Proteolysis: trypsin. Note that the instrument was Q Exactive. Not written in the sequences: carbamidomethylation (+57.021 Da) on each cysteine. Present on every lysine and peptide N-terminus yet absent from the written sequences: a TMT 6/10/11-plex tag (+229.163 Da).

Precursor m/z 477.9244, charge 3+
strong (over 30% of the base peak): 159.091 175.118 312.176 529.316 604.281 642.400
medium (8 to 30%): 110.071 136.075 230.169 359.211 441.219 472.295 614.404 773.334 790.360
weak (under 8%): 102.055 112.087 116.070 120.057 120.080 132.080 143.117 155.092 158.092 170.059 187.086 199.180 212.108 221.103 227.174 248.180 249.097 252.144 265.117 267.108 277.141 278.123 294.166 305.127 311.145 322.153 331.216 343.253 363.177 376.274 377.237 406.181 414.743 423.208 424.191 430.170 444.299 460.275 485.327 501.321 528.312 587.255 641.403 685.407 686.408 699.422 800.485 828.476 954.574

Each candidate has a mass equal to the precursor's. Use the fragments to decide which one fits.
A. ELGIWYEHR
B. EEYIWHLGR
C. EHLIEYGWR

A, peptide ELGIWYEHR.

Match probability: 99%
Ion assignments:
102.055: imm. E
110.071: imm. H
112.087: imm. R-NH3
136.075: imm. Y
158.092: y1-NH3
159.091: imm. W
175.118: y1
212.108: y3-H2O++
230.169: whole tag
249.097: int(EH-H2O)
267.108: int(EH)
294.166: y2-H2O
312.176: y2
331.216: a1
359.211: b1
423.208: y3-H2O
424.191: y3-NH3
430.170: int(YEH)
441.219: y3
444.299: a2
472.295: b2
501.321: a3
529.316: b3
587.255: y4-NH3
604.281: y4
614.404: a4
642.400: b4
773.334: y5-NH3
790.360: y5
800.485: a5
828.476: b5